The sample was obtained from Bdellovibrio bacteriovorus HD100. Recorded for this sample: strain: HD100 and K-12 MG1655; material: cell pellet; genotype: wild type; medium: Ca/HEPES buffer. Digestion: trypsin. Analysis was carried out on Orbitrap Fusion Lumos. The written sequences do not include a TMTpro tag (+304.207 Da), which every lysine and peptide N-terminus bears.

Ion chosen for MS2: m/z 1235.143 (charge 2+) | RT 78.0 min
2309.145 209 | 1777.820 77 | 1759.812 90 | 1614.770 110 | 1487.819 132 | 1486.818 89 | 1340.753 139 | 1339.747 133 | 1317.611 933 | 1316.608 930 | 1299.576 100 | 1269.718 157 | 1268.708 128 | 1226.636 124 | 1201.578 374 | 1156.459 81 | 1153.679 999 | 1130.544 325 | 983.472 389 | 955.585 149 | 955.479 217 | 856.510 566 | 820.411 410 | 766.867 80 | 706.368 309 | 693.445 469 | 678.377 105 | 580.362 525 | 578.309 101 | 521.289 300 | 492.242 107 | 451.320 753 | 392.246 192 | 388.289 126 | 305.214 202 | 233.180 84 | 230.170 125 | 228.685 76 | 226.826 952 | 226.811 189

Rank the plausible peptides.
SEGQNYFADPTVYIEK 99%

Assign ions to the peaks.
305.214 → intact tag
392.246 → b1
451.320 → y1
521.289 → b2
578.309 → b3
580.362 → y2
678.377 → a4
693.445 → y3
706.368 → b4
820.411 → b5
856.510 → y4
955.479 → a6
955.585 → y5
983.472 → b6
1130.544 → b7
1153.679 → y7
1201.578 → b8
1226.636 → precursor-NH3++
1268.708 → y8
1269.718 → y8 iso1
1299.576 → b9-NH3
1316.608 → b9
1317.611 → b9 iso1
1339.747 → y9
1340.753 → y9 iso1
1486.818 → y10
1487.819 → y10 iso1
1759.812 → b13-NH3